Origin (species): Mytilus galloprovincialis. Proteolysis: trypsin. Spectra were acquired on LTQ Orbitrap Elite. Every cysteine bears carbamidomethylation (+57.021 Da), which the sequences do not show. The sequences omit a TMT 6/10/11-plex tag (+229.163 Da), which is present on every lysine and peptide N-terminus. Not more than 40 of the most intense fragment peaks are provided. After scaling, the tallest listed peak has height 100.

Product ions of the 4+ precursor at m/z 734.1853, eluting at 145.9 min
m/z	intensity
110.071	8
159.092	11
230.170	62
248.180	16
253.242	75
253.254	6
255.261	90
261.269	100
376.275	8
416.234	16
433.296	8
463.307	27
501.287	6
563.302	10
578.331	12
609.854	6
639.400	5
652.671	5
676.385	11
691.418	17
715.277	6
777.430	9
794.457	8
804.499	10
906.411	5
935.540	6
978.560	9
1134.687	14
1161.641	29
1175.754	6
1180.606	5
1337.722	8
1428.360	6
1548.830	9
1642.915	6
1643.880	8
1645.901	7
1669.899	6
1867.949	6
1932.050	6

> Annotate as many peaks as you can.
376.28 y1 +K, 463.31 y2 +S, 578.33 y3 +D, 691.42 y4 +L, 804.50 y5 +I, 935.54 y6 +M, 1161.64 y8 +PE, 416.23 b2 +AD, 563.30 b3 +F, 676.39 b4 +L, 777.43 b5 +T, 1134.69 b6 +K, 794.46 y10-H2O^2, 639.40 internal KPPS, 230.17 intact tag

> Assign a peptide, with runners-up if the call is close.
#1 ADFLTKPPSKPEMILDSK (confident, 99%)

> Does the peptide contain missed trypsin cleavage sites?
No site was missed.

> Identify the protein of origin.
Uncharacterized protein (MGAL_10B023232, A0A8B6H5N1), residues 112 to 129.

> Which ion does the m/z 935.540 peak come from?
What appears at m/z 935.540 is y6, namely the last 6 residues (MILDSK), charge 1+.